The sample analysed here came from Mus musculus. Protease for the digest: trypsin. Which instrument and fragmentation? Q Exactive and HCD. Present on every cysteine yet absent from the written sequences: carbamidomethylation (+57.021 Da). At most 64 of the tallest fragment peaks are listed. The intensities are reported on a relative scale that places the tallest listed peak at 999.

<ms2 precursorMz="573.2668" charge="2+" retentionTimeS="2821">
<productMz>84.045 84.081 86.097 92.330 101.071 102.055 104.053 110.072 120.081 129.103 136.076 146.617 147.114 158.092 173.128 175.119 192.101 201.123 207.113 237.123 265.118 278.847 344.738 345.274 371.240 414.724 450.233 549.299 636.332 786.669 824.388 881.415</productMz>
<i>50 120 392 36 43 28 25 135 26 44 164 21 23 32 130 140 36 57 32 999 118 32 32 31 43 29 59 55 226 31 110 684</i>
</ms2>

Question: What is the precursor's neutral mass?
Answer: 1144.519 Da, calculated as (m/z − 1.00728) × 2.

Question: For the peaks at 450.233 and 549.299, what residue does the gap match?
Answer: The spacing comes out at 99.066. That corresponds to valine (V), residue mass 99.068.

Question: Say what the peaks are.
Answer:
- imm M, 104.053
- imm Y, 136.076
- y1-NH3+, 158.092
- int(VT-CO), 173.128
- y1+, 175.119
- int(VT), 201.123
- a2+, 237.123
- b2+, 265.118
- y4+, 450.233
- y5+, 549.299
- y6+, 636.332
- y8+, 824.388
- y9+, 881.415

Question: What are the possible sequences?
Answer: TYGGMSVTSSR
Probability correct: 0.99

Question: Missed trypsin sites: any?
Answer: Zero.

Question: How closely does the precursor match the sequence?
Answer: The m/z calculates to 573.2664, so the error is +0.7 ppm.

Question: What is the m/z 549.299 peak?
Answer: What appears at m/z 549.299 is y5+, namely the last 5 residues (VTSSR), charge 1+.